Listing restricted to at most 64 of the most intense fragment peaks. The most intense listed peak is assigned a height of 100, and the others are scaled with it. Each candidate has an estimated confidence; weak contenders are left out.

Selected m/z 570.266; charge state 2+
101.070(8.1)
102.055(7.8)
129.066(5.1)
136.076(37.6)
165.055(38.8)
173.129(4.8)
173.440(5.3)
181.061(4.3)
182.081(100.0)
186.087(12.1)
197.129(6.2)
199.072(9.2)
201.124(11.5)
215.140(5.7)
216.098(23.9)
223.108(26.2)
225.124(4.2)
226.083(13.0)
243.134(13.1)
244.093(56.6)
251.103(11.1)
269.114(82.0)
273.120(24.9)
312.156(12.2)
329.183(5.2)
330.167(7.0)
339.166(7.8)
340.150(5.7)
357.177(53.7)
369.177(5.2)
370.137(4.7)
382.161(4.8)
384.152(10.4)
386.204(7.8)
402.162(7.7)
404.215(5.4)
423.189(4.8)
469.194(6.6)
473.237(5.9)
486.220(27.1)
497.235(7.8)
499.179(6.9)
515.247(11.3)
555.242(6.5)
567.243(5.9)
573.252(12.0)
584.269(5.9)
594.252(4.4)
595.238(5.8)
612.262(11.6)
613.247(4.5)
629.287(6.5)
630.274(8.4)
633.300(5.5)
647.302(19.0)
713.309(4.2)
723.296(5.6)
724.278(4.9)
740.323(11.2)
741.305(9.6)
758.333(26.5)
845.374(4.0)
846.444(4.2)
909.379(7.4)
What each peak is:
182.081: y1
269.114: y2
244.093: b2
357.177: b3
136.076: Imm-Y
486.220: b4
758.333: b7
273.120: int. SGQ
216.098: a2
243.134: int. EL
226.083: b2-H2O
312.156: int. LES-H2O
186.087: int. GQ
573.252: b5
612.262: b6-H2O
201.124: int. IS
740.323: b7-H2O
251.103: y2-H2O
741.305: b7-NH3
630.274: b6
101.070: Imm-Q
386.204: int. SGQI
339.166: b3-H2O
102.055: Imm-E
402.162: int. ESGQ
330.167: int. LES
469.194: b4-NH3
555.242: b5-H2O
215.140: int. EL-CO
340.150: b3-NH3
329.183: a3
173.129: int. IS-CO
613.247: b6-NH3
225.124: int. EL-H2O
Potential peptides:
- NELESGQISY: 99%
Chemical formula: C48H74N12O20
Theoretical neutral mass: 1138.5142 Da
Matched intensity: 72%
Cleavages seen: 8 of 9
Protein: Desmoplakin (DSP, P15924)
Protein positions: 2234-2243
Precursor neutral mass: 1138.517 Da
Residues the ladder does not order: N1-E2

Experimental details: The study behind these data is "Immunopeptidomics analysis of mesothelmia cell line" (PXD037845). The sample was sourced from Homo sapiens. Measurement was carried out with no protease digestion. The experiment used Orbitrap Fusion as its mass spectrometer.